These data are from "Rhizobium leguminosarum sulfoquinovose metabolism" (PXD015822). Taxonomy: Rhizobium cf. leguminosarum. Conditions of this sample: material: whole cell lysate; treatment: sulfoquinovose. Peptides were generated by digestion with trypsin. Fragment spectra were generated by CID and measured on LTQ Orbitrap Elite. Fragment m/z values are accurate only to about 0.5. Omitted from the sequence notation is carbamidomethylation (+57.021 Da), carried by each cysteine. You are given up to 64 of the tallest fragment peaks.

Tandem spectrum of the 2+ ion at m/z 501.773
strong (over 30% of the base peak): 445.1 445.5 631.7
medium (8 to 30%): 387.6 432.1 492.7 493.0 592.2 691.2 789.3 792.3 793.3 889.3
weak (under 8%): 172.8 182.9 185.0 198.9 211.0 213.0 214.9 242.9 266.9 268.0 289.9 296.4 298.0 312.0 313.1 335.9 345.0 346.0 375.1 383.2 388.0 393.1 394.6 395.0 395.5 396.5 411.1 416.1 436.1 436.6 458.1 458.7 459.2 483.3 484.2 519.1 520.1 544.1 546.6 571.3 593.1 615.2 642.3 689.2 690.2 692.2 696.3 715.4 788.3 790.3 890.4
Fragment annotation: y(4) at 432.1; y(5) at 592.2; y(6) at 691.2; y(7) at 792.3; y(8) at 889.3; y(8)++ at 445.1; b(2) at 211.0; b(3) at 312.0; b(4) at 411.1; y(7)-H2O++ at 387.6; precursor-H2O++ at 492.7; y(5) isotope at 593.1; y(6) isotope at 692.2; y(7) isotope at 793.3; y(8) isotope at 890.4
Sequence: IPTVCGSLR - near certain
Molecular formula: C42H75N13O13S; Monoisotopic mass: 1001.5328 Da; Explained intensity: 49%; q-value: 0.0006; Measured neutral mass: 1001.531 Da; Order not fixed by the main ion series: G6-R9